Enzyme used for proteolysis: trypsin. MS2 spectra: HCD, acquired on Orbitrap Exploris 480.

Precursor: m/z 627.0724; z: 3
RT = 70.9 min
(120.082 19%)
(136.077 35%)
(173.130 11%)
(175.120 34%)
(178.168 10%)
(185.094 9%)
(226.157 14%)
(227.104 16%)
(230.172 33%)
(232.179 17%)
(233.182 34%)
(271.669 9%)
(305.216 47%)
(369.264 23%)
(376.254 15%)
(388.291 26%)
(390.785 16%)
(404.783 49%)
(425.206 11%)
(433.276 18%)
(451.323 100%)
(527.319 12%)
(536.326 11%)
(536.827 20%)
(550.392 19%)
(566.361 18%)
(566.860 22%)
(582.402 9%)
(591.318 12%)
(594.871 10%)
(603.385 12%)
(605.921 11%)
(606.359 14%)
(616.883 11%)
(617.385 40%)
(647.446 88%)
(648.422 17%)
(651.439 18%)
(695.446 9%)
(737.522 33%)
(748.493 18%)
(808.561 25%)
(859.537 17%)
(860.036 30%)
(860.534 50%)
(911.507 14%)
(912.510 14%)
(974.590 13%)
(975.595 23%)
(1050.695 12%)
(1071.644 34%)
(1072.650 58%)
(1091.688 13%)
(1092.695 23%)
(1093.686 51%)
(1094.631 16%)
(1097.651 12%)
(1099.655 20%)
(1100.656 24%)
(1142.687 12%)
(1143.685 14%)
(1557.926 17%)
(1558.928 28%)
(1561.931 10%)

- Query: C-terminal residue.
  Lysine, i.e. K.

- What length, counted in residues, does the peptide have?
  Residue count: 9.

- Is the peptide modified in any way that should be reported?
  Yes, namely a TMTpro tag on the N-terminus, a TMTpro tag on K1 and a TMTpro tag on K9.

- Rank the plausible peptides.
  1. [TMTpro]-K[TMTpro]APPETPVK[TMTpro] [very strong]

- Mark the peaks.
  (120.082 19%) n/a
(136.077 35%) n/a
(173.130 11%) n/a
(175.120 34%) n/a
(178.168 10%) n/a
(185.094 9%) n/a
(226.157 14%) n/a
(227.104 16%) n/a
(230.172 33%) n/a
(232.179 17%) n/a
(233.182 34%) n/a
(271.669 9%) n/a
(305.216 47%) intact tag
(369.264 23%) b1^2
(376.254 15%) n/a
(388.291 26%) n/a
(390.785 16%) n/a
(404.783 49%) b2^2
(425.206 11%) internal PPET
(433.276 18%) n/a
(451.323 100%) y1
(527.319 12%) y7-H2O^2
(536.326 11%) y7^2
(536.827 20%) n/a
(550.392 19%) y2
(566.361 18%) b5^2
(566.860 22%) b5^2+i
(582.402 9%) n/a
(591.318 12%) n/a
(594.871 10%) n/a
(603.385 12%) n/a
(605.921 11%) n/a
(606.359 14%) n/a
(616.883 11%) b6^2
(617.385 40%) n/a
(647.446 88%) y3
(648.422 17%) n/a
(651.439 18%) n/a
(695.446 9%) n/a
(737.522 33%) b1
(748.493 18%) y4
(808.561 25%) b2
(859.537 17%) n/a
(860.036 30%) n/a
(860.534 50%) n/a
(911.507 14%) n/a
(912.510 14%) n/a
(974.590 13%) y6
(975.595 23%) n/a
(1050.695 12%) n/a
(1071.644 34%) y7
(1072.650 58%) n/a
(1091.688 13%) n/a
(1092.695 23%) n/a
(1093.686 51%) n/a
(1094.631 16%) n/a
(1097.651 12%) n/a
(1099.655 20%) n/a
(1100.656 24%) n/a
(1142.687 12%) y8
(1143.685 14%) y8+i
(1557.926 17%) n/a
(1558.928 28%) n/a
(1561.931 10%) n/a

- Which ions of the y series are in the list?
  y1, y2, y3, y4, y6, y7 and y8.

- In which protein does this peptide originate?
  RNA-binding protein 45 (Rbm45, Q8BHN5), residues 383 to 391.

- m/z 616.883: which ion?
  What appears at m/z 616.883 is b6^2, namely the first 6 residues (KAPPET), charge 2+.

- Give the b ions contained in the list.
  b1, b2, b5 and b6.